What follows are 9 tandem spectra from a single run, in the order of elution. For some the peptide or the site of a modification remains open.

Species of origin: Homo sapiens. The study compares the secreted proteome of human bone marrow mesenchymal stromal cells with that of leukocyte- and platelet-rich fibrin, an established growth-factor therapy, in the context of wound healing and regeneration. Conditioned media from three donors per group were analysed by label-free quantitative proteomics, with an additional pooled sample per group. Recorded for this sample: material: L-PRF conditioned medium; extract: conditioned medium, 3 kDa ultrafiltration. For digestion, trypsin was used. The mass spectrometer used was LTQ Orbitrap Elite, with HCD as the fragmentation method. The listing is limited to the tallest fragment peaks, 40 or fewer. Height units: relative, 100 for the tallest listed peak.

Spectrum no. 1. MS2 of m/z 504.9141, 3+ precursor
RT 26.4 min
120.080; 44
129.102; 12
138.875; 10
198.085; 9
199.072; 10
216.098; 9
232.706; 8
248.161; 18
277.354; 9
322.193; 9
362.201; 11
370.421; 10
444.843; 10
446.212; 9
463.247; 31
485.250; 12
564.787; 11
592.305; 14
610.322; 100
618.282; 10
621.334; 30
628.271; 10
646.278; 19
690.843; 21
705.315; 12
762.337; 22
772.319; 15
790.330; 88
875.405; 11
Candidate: ESRGSESGIFTNTK
Confidence: strong, 90%
PTMs: none | Molecular formula: C62H101N19O25 | Matched intensity: 72% | Cleavages seen: 6 of 13 | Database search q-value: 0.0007 | Observed mass: 1511.720 Da
Explained peaks: 248.161 is y2+, 362.201 is y3+, 463.247 is y4+, 610.322 is y5+, 646.278 is b6+, 790.330 is b8+, 129.102 is y1-H2O+, 592.305 is y5-H2O+, 199.072 is b2-H2O+, 628.271 is b6-H2O+, 772.319 is b8-H2O+, 618.282 is a6+, 762.337 is a8+, 198.085 is internal-TN-H2O, 216.098 is internal-TN, 120.080 is Imm-F

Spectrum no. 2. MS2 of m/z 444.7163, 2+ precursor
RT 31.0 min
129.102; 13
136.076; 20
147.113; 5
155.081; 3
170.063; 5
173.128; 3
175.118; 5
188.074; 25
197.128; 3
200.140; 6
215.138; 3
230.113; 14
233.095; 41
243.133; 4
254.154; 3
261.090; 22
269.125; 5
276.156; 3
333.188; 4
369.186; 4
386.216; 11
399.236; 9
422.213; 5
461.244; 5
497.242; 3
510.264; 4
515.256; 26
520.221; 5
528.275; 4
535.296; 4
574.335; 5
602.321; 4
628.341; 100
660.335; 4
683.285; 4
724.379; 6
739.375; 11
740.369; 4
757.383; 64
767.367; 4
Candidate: MELERPGG
Confidence: very strong, 99%
PTMs: none | Molecular formula: C36H61N11O13S | Matched intensity: 67% | Cleavages seen: 5 of 7 | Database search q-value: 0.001 | Observed mass: 887.418 Da
Explained peaks: 230.113 is y3+, 386.216 is y4+, 515.256 is y5+, 628.341 is y6+, 757.383 is y7+, 261.090 is b2+, 369.186 is y4-NH3+, 497.242 is y5-H2O+, 739.375 is y7-H2O+, 233.095 is a2+, 155.081 is internal-PG, 215.138 is internal-EL-CO, 243.133 is internal-EL, 399.236 is internal-LER, 528.275 is internal-ELER

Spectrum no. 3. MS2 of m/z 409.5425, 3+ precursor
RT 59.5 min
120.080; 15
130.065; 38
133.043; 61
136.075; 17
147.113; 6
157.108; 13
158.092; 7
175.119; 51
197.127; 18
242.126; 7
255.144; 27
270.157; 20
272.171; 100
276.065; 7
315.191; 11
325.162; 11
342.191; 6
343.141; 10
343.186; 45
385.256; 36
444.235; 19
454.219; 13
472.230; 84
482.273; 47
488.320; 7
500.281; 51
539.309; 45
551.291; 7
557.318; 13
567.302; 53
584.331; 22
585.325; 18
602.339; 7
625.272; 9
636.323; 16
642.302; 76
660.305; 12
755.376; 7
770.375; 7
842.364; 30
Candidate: none found
Observed mass: 1225.606 Da

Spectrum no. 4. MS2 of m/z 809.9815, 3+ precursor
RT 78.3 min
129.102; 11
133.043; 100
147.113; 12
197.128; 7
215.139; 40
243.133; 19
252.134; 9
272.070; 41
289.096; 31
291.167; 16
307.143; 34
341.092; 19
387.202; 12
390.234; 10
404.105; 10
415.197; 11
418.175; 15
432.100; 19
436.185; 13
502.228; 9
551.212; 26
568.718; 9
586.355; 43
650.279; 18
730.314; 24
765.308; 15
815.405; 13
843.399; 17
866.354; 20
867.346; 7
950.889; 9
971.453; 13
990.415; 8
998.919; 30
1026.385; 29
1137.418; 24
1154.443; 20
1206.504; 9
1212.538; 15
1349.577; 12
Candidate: C(pyrocam)GAC(cam)PPGYSGNGIQC(cam)TDVDEC(cam)K
Confidence: moderate, 70%
Alternative assignments: another sequence or form [very weak, 30%]
Observed mass: 2426.923 Da
Explained peaks: 147.113 is y1+, 307.143 is y2+, 436.185 is y3+, 551.212 is y4+, 650.279 is y5+, 765.308 is y6+, 866.354 is y7+, 1026.385 is y8+, 1154.443 is y9+, 998.919 is y18++, 272.070 is b3+, 432.100 is b4+, 129.102 is y1-H2O+, 418.175 is y3-H2O+, 1137.418 is y9-NH3+, 568.718 is y9-H2O++, 990.415 is y18-NH3++, 404.105 is a4+, 252.134 is internal-PPG, 289.096 is internal-QC(cam), 415.197 is internal-PPGY, 502.228 is internal-PPGYS, 133.043 is Imm-C(cam)

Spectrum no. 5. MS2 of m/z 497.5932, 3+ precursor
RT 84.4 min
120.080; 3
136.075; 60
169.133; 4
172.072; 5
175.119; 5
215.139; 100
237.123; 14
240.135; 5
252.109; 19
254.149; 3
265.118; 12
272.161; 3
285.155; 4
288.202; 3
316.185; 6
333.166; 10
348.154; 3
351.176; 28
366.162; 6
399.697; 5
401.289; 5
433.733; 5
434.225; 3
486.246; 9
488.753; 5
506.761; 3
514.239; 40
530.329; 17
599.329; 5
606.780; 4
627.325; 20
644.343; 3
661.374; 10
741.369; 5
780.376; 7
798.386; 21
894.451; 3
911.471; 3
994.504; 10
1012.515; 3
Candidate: HNVYINGITYTPV
Confidence: very strong, 99%
PTMs: none | Molecular formula: C69H103N17O20 | Matched intensity: 85% | Cleavages seen: 10 of 12 | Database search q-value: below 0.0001 | Observed mass: 1489.758 Da
Explained peaks: 215.139 is y2+, 316.185 is y3+, 252.109 is b2+, 351.176 is b3+, 514.239 is b4+, 627.325 is b5+, 741.369 is b6+, 798.386 is b7+, 399.697 is b7++, 911.471 is b8+, 1012.515 is b9+, 506.761 is b9++, 333.166 is b3-H2O+, 780.376 is b7-H2O+, 894.451 is b8-NH3+, 994.504 is b9-H2O+, 486.246 is a4+, 599.329 is a5+, 172.072 is internal-NG, 237.123 is internal-TY-CO, 254.149 is internal-GIT-H2O, 265.118 is internal-TY, 272.161 is internal-GIT, 285.155 is internal-ING, 348.154 is internal-TYT-H2O, 366.162 is internal-TYT, 136.075 is Imm-Y

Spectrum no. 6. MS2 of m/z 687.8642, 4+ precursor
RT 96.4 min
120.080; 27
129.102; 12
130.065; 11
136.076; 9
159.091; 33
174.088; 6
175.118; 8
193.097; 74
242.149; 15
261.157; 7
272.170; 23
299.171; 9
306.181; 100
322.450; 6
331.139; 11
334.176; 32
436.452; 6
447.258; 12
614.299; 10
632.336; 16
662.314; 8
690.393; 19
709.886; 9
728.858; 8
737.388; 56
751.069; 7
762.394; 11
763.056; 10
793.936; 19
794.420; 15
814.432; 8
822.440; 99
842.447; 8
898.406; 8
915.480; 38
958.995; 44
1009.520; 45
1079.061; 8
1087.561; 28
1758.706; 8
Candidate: (cam)-YILQGVTSWGLGC(cam)ARPNKPGVYVR
Confidence: moderate, 70%
Alternative assignments: another sequence or form [very weak, 30%]
Observed mass: 2747.428 Da
Explained peaks: 175.118 is y1+, 690.393 is y6+, 737.388 is y13++, 793.936 is y14++, 822.440 is y15++, 915.480 is y16++, 958.995 is y17++, 1009.520 is y18++, 1087.561 is y20++, 334.176 is b2+, 447.258 is b3+, 632.336 is b5+, 1079.061 is y20-NH3++, 193.097 is a1+, 306.181 is a2+, 242.149 is internal-LQ, 299.171 is internal-LQG, 331.139 is internal-SWG, 136.076 is Imm-Y, 159.091 is Imm-W

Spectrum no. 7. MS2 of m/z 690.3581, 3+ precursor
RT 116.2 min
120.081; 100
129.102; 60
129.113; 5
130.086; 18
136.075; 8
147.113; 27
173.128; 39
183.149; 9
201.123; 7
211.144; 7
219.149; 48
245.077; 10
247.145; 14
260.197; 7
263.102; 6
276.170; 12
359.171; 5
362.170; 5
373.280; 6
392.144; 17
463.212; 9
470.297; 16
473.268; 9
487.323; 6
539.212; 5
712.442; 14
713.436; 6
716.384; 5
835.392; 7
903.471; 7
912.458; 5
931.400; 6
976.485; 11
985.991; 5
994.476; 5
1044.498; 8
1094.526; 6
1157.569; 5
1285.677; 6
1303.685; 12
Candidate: VFDEFKPLVEEPQNLIK + an aluminium ion in place of three protons (+23.958 Da) (site open)
Confidence: strong, 90%
Observed mass: 2068.052 Da
Explained peaks: 147.113 is y1+, 260.197 is y2+, 373.280 is y3+, 487.323 is y4+, 712.442 is y6+, 994.476 is y8+, 1303.685 is y11+, 716.384 is y12++, 247.145 is b2+, 362.170 is b3+, 129.102 is y1-H2O+, 130.086 is y1-NH3+, 470.297 is y4-NH3+, 1285.677 is y11-H2O+, 219.149 is a2+, 183.149 is internal-PL-CO, 211.144 is internal-PL, 245.077 is internal-DE, 263.102 is internal-FD, 276.170 is internal-FK, 392.144 is internal-FDE, 463.212 is internal-PLVE(al), 539.212 is internal-FDEF, 120.081 is Imm-F

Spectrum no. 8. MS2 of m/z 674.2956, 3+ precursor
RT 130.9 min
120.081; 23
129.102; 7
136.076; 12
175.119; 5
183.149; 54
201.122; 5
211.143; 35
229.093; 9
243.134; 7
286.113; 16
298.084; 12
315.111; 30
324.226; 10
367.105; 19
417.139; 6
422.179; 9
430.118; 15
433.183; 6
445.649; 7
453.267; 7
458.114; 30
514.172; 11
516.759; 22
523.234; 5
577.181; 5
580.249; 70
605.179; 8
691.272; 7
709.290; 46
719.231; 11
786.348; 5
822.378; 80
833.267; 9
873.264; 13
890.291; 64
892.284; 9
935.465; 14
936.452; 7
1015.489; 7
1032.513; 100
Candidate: none found
Observed mass: 2019.865 Da

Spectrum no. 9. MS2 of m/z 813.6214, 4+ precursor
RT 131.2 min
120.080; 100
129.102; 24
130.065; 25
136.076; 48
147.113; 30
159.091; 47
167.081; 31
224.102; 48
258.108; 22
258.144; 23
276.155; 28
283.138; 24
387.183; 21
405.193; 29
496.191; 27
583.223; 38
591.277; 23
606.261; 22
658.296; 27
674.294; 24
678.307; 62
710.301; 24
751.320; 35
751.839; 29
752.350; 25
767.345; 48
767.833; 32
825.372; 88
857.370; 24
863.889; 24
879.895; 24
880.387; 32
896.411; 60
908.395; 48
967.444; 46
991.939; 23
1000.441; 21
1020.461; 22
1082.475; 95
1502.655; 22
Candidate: DGWHSW(diox)PIAHQWPQGPSAVDAAFSWEEK
Confidence: weak, 55%
Alternative assignments: DGWHSWPIAHQW(diox)PQGPSAVDAAFSWEEK [very weak, 30%]; another sequence or form [very weak, 15%]
The peaks do not settle the modification site.
Observed mass: 3250.456 Da
Explained peaks, assuming the first: 147.113 is y1+, 276.155 is y2+, 405.193 is y3+, 591.277 is y4+, 678.307 is y5+, 825.372 is y6+, 896.411 is y7+, 967.444 is y8+, 496.191 is b4+, 583.223 is b5+, 1082.475 is b9+, 674.294 is b11++, 767.345 is b12++, 879.895 is b14++, 908.395 is b15++, 1000.441 is b17++, 129.102 is y1-H2O+, 258.144 is y2-H2O+, 387.183 is y3-H2O+, 991.939 is b17-NH3++, 258.108 is internal-DAA, 283.138 is internal-PQG, 120.080 is Imm-F, 159.091 is Imm-W